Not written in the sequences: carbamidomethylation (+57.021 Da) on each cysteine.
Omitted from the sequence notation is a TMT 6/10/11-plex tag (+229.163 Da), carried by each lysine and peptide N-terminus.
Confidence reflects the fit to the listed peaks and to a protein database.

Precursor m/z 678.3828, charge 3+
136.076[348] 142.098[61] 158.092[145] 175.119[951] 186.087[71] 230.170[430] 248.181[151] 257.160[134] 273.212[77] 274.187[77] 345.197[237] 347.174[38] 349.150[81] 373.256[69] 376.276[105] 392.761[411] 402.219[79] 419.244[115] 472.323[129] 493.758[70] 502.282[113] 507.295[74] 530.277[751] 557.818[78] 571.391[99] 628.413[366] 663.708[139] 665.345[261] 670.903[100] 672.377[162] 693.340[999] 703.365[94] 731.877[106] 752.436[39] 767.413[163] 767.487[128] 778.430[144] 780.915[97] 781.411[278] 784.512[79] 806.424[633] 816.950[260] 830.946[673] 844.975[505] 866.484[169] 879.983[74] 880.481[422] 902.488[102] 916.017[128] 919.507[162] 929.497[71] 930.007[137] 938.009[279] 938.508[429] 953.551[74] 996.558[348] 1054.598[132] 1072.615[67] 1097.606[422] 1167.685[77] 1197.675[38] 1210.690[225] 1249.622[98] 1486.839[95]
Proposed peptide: DGQYLLTGGDRGVVVVR
Confidence: 99%
PTMs: only the fixed ones
Chemical formula: C86[13C]4H150N25[15N]O27
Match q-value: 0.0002
Species: Homo sapiens
Residues whose order the peaks leave open: G8-D10
Annotation: imm(Y) at 136.08 | y(1)-NH3 at 158.09 | y(1) at 175.12 | int GQ at 186.09 | intact tag at 230.17 | y(2)-NH3 at 257.16 | y(2) at 274.19 | b(1) at 345.20 | int GQY at 349.15 | y(3) at 373.26 | y(7)²⁺ at 392.76 | b(2) at 402.22 | y(4) at 472.32 | a(3) at 502.28 | y(10)²⁺ at 507.30 | b(3) at 530.28 | y(11)²⁺ at 557.82 | y(5) at 571.39 | y(6) at 628.41 | a(4) at 665.35 | y(13)²⁺ at 670.90 | precursor-H2O³⁺ at 672.38 | b(4) at 693.34 | b(11)²⁺ at 703.37 | b(12)²⁺ at 731.88 | y(14)²⁺ at 752.44 | y(7)-NH3 at 767.49 | a(5) at 778.43 | b(13)²⁺ at 781.41 | y(7) at 784.51 | b(5) at 806.42 | b(14)²⁺ at 830.95 | y(16)²⁺ at 844.98 | b(15)²⁺ at 880.48 | b(6)-NH3 at 902.49 | b(6) at 919.51 | b(16)²⁺ at 930.01 | y(10)-NH3 at 996.56 | y(11)-NH3 at 1097.61 | y(12)-NH3 at 1210.69 | b(10) at 1249.62 | y(14)-NH3 at 1486.84

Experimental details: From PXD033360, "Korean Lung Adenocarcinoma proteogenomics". The sample is from Homo sapiens. Conditions of this sample: material: lung tissue; clinical group: never-smoker lung adenocarcinoma without EGFR or ALK alteration; extract: tryptic peptides, high-pH reversed-phase fraction, global proteome; fraction: 16. Protease: trypsin. The instrument was Q Exactive, and the fragmentation method was HCD.